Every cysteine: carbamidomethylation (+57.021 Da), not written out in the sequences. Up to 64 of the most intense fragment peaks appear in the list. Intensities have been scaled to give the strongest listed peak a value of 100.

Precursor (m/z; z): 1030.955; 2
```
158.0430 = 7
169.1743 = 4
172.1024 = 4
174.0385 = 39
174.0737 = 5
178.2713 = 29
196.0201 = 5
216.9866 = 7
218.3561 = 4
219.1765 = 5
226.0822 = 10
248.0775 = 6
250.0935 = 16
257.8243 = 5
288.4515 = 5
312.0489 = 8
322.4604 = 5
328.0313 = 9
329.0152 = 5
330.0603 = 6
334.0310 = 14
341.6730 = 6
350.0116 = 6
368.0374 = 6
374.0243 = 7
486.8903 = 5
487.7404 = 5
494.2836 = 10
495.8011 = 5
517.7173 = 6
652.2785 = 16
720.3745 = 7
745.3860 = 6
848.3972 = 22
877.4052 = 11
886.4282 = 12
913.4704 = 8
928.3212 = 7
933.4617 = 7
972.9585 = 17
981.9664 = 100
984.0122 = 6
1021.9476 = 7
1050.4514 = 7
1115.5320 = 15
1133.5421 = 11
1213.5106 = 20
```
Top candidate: none found
Measured neutral mass: 2059.895 Da

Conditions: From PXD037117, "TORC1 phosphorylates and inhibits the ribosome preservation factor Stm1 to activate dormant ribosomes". Organisms in this study: Saccharomyces cerevisiae and Homo sapiens. Sample details: extract: phosphopeptides (Fe(III)-IMAC enrichment). Instrument | Orbitrap Fusion Lumos.